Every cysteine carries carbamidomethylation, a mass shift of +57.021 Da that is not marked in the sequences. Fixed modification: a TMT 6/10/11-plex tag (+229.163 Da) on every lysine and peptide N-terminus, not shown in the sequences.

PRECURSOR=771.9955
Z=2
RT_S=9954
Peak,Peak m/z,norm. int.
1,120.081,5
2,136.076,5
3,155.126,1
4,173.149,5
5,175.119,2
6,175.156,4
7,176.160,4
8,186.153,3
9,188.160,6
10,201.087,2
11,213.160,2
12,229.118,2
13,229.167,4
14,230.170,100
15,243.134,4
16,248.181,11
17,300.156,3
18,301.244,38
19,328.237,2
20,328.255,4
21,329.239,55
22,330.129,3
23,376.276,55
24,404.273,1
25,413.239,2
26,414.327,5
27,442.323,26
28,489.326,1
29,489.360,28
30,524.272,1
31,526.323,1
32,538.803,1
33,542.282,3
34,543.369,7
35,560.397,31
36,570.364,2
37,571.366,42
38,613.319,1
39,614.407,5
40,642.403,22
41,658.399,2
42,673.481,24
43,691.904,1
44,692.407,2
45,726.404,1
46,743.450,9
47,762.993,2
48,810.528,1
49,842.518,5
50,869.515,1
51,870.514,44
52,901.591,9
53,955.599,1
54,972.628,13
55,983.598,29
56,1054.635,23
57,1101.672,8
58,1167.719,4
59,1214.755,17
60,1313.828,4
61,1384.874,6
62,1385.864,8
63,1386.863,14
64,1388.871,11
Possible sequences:
1) VLEAEVLALK (prob. 0.99)
Mods: only the fixed ones; Elemental formula: C66[13C]8H129N13[15N]2O19; Monoisotopic mass: 1541.9798 Da; Intensity explained: 83%; Bond coverage: 8 of 9; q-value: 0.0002; Protein: Merlin (NF2, P35240); Position in protein: 430-439; Precursor neutral mass: 1541.976 Da; Residues the ladder does not order: E5-V6
Marked peaks: 201.087 int EA, 213.160 int VL, 229.118 int EV, 230.170 whole tag, 243.134 int LE, 300.156 int AEV, 301.244 a1, 329.239 b1, 330.129 int EAE, 376.276 y1, 413.239 int AEVL, 414.327 a2, 442.323 b2, 489.360 y2, 543.369 a3, 560.397 y3, 571.366 b3, 614.407 a4, 642.403 b4, 673.481 y4, 762.993 parent-H2O 2+, 842.518 a6, 870.514 b6, 901.591 y6, 955.599 y7-NH3, 972.628 y7, 983.598 b7, 1054.635 b8, 1101.672 y8, 1167.719 b9, 1214.755 y9

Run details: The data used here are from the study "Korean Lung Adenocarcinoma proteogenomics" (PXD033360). Sampled organism(s): Homo sapiens. Cryo-pulverized tissue lysed in 8 M urea, reduced, alkylated, LysC/trypsin digested, TMT 10-plex labelled, high-pH reversed-phase fractionated (24 fractions), nanoLC C18 50 cm, 180 min gradient, Q Exactive DDA HCD. Sample conditions: material: lung tissue; clinical group: never-smoker lung adenocarcinoma without EGFR or ALK alteration; extract: tryptic peptides, high-pH reversed-phase fraction, global proteome; fraction: 4. Protein cleavage by trypsin. Note that the data were acquired on Q Exactive with HCD fragmentation.